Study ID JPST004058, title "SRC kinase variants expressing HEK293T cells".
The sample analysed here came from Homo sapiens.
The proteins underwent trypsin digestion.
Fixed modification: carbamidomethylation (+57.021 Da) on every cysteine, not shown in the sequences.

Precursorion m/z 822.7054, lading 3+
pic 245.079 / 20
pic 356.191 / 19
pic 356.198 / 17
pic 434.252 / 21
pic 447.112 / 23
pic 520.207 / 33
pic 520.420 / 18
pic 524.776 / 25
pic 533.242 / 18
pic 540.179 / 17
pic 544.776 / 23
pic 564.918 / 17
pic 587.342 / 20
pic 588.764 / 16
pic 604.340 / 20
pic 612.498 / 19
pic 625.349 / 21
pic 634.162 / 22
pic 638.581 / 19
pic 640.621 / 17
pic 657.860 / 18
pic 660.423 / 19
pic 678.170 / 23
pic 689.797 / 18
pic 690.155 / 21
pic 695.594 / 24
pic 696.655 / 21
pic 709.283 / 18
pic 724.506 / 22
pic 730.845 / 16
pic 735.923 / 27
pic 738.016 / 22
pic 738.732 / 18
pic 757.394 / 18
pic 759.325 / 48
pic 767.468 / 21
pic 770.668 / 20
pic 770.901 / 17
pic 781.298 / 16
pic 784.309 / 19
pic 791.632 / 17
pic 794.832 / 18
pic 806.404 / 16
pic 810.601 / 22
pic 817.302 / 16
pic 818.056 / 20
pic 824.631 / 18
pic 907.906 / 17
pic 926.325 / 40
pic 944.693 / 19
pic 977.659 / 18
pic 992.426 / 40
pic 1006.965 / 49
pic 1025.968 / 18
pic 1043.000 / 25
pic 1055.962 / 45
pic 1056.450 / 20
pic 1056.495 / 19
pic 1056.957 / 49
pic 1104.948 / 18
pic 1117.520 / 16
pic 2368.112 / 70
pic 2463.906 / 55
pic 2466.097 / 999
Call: VGAGAGAAPFREVDEIS(ph)PEDDQR (confidence 0.60); alternatively something else (confidence 0.40)
Precursor neutral mass: 2465.094 Da
What each peak is:
| m/z | ion |
|---|---|
| 356.191 | b5 |
| 520.207 | y8(2+) |
| 533.242 | y4 |
| 759.325 | y6 |
| 770.668 | y21(3+) |
| 770.901 | b16(2+) |
| 926.325 | y7 |
| 1006.965 | y18-98(2+) |
| 1055.962 | y18(2+) |
| 2466.097 | precursor |